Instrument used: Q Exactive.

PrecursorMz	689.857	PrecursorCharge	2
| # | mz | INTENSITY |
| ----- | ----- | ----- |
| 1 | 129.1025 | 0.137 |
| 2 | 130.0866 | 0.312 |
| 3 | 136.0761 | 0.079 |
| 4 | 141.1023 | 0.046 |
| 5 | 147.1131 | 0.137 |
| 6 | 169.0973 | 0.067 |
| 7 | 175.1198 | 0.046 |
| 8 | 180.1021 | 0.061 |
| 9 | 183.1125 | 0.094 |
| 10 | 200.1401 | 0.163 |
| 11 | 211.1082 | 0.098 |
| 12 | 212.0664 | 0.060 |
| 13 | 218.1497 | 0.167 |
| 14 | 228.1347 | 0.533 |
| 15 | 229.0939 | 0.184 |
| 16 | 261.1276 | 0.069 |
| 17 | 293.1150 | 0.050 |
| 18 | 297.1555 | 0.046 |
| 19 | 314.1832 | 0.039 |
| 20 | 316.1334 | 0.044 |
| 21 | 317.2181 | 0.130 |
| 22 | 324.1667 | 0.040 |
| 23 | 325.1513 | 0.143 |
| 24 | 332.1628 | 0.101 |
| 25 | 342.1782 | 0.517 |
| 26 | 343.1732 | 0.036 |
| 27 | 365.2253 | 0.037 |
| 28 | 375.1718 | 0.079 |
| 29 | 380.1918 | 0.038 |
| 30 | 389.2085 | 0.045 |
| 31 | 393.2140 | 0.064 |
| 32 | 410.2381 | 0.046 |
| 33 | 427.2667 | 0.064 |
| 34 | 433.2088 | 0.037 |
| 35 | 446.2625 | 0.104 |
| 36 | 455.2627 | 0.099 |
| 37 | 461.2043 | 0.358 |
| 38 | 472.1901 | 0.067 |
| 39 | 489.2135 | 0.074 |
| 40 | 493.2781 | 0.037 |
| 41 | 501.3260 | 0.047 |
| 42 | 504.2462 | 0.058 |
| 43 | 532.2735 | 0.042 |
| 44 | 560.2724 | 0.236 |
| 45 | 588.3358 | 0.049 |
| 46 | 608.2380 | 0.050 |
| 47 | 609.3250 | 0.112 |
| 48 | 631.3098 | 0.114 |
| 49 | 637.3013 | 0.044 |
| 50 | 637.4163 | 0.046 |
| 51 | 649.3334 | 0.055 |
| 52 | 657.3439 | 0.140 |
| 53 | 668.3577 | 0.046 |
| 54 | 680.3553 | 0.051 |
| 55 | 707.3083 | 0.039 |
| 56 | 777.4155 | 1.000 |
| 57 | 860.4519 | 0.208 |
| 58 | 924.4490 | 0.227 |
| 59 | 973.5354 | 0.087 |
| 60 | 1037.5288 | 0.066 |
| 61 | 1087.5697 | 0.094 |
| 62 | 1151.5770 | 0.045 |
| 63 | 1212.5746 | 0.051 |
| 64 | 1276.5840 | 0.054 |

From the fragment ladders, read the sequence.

The 2+ precursor ion, m/z 689.857, has neutral mass 1377.699 Da.

y ladder, starting at 19.018 for water plus a proton, read from the C-terminus:
y1 147.1131: +128.0953 = K
y2 218.1497: +71.0366 = A
y3 317.2181: +99.0684 = V
y4 446.2625: +129.0444 = E
y5 609.3250: +163.0625 = Y
y6 680.3553: +71.0303 = A
y7 777.4155: +97.0602 = P
y8 924.4490: +147.0335 = M(+15.99)
y9 1037.5288: +113.0798 = L/I
y10 1151.5770: +114.0482 = N
Last y -> MH+ (whole peptide): 227.13 = a mass that would fit A + R, or L/I + N, or Q + V

Here is the b series, read from the N-terminus and starting from a proton (1.007):
b2 228.1347: +227.1274 = a mass that would fit A + R, or L/I + N, or Q + V
b3 342.1782: +114.0435 = N
b4 455.2627: +113.0845 = L/I

Reading, N- to C-terminus: [227.1274]NLM(ox)PAYEVAK (unresolved stretches are given as masses). Read L as L or I.

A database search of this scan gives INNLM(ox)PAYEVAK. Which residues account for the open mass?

The gap of 227.1274 is IN, calculated 227.127.
Whole peptide: calculated 1377.696 Da, measured 1377.699.

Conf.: high
Peak identities: {"129.1025": "y1-H2O+", "130.0866": "y1-NH3+", "136.0761": "imm. Y", "141.1023": "PA-CO internal", "147.1131": "y1+", "169.0973": "PA internal", "200.1401": "a2+", "211.1082": "b2-NH3+", "218.1497": "y2+", "228.1347": "b2+", "229.0939": "NN internal", "261.1276": "LM(ox) internal", "293.1150": "YE internal", "314.1832": "a3+", "316.1334": "M(ox)PA internal", "317.2181": "y3+", "324.1667": "b3-H2O+", "325.1513": "b3-NH3+", "332.1628": "PAY internal", "342.1782": "b3+", "375.1718": "NLM(ox) internal", "389.2085": "y7++", "427.2667": "a4+", "446.2625": "y4+", "455.2627": "b4+", "461.2043": "PAYE internal", "489.2135": "NNLM(ox) internal", "560.2724": "PAYEV internal", "609.3250": "y5+", "631.3098": "PAYEVA internal", "680.3553": "y6+", "777.4155": "y7+", "860.4519": "y8-CH4SO+", "924.4490": "y8+", "973.5354": "y9-CH4SO+", "1037.5288": "y9+", "1087.5697": "y10-CH4SO+", "1151.5770": "y10+"}